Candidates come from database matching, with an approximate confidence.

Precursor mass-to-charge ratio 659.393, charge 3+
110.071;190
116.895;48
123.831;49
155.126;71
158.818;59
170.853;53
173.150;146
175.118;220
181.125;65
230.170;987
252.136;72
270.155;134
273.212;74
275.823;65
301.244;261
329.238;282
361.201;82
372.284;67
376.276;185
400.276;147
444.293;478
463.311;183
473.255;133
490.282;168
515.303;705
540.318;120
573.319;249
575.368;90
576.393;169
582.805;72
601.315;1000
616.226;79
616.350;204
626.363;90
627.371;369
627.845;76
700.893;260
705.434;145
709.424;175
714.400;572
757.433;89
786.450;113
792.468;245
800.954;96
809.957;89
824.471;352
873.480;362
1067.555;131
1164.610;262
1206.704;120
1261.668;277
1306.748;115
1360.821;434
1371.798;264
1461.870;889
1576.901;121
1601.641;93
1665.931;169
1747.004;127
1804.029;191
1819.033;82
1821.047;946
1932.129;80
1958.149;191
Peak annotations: 376.276 (y1) | 463.311 (y2) | 576.393 (y3) | 705.434 (y4) | 792.468 (y5) | 575.368 (y6(2+)) | 1360.821 (y8) | 1461.870 (y9) | 1576.901 (y10) | 824.471 (y11(2+)) | 329.238 (b1) | 400.276 (b2) | 515.303 (b3) | 616.350 (b4) | 700.893 (b9(2+)) | 757.433 (b10(2+)) | 800.954 (b11(2+)) | 627.371 (b8-18(2+)) | 301.244 (a1) | 372.284 (a2) | 230.170 (whole tag)
ID: (+229.16)-VADTPNK(+229.16)SEISK(+229.16)
Match probability: 99%
Matched intensity: 44%
Observed mass: 1975.157 Da

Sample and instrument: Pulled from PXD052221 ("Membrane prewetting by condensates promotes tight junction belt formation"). The sample originates from Canis lupus familiaris. Sample details: strain: MDCK-II. The peptides result from digestion with trypsin. Recorded on Orbitrap Fusion Lumos.